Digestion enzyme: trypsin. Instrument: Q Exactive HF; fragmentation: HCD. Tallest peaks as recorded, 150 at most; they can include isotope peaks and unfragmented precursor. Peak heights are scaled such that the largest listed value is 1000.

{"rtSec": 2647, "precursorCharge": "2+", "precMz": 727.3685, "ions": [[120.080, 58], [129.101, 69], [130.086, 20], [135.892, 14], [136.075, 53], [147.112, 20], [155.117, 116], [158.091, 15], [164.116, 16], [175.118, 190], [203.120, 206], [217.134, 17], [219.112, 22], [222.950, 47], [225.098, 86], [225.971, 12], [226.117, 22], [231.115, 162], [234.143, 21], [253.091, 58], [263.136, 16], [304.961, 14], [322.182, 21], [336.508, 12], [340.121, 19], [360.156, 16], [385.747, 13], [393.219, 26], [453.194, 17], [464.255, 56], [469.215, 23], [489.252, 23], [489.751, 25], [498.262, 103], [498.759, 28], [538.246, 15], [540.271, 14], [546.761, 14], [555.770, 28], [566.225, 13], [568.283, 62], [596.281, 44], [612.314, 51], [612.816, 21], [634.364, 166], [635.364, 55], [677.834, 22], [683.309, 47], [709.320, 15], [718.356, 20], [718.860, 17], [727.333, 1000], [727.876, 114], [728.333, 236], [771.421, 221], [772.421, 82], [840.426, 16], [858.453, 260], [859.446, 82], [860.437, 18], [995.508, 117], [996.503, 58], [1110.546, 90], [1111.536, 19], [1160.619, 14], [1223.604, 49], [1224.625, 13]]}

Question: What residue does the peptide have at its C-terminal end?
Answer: R = arginine.

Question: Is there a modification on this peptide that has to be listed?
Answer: Nope.

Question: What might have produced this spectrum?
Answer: VMLDHSHGLAAFR
Match confidence: confident
Other contenders: none close

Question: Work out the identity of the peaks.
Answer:
120.080: Imm-F
158.091: y1-17
175.118: y1
203.120: a2
219.112: internal-AF
225.098: internal-HS
231.115: b2
253.091: internal-DH
322.182: y2
340.121: internal-DHS
360.156: internal-MLD
393.219: y3
464.255: y4
489.252: y9-18(2+)
489.751: y9-17(2+)
498.262: y9(2+)
546.761: y10-18(2+)
555.770: y10(2+)
568.283: a5
596.281: b5
612.314: y11(2+)
612.816: y11(2+)+i
634.364: y6
635.364: y6+i
677.834: y12(2+)
683.309: b6
718.356: precursor-18(2+)
718.860: precursor-18(2+)+i
771.421: y7
772.421: y7+i
840.426: y8-18
858.453: y8
995.508: y9
1110.546: y10
1223.604: y11

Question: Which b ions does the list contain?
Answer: b2, b5 and b6.